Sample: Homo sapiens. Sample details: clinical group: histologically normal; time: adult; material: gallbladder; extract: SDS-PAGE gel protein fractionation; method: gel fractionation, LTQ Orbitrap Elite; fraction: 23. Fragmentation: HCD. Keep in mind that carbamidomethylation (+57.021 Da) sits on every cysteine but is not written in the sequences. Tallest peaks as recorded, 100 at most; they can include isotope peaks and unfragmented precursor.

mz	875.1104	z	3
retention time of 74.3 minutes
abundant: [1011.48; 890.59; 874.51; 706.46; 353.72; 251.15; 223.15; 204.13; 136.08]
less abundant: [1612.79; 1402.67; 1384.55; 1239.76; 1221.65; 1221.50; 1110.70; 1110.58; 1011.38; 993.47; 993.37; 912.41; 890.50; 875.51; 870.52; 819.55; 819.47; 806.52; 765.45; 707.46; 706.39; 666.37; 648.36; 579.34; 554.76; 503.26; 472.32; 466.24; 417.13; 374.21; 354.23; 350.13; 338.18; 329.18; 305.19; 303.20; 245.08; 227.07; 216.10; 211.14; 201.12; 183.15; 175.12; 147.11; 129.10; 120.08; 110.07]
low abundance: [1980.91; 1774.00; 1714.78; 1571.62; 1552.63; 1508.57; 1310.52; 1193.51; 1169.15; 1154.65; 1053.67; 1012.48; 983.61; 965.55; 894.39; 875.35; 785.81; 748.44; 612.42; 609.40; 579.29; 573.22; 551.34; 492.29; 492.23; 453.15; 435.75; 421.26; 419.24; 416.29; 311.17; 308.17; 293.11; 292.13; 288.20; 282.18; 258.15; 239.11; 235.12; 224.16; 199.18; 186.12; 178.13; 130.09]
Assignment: (+42.01)-DSGDGVTHTVPIYEGYALPHAILR
Estimated confidence: 85%
Other contenders: another sequence or form - 15%
Mods: acetylation on the N-terminus; Elemental formula: C118H179N31O37; Calculated monoisotopic mass: 2622.3078 Da; Precursor mass error: +0.6 ppm; Share of listed intensity explained: 19%; Residues the ladder does not order: D1-S2, G3-D4, G5-V6, T7-P11, I12-L18, A21-I22
Peaks accounted for: imm. H 110.07 | imm. Y 136.08 | y1+ 175.12 | b2-H2O+ 227.07 | b2+ 245.08 | y2+ 288.20 | y5++ 305.19 | y6++ 353.72 | y6++ M+1 354.23 | b4+ 417.13 | y4+ 472.32 | b11++ 554.76 | b6+ 573.22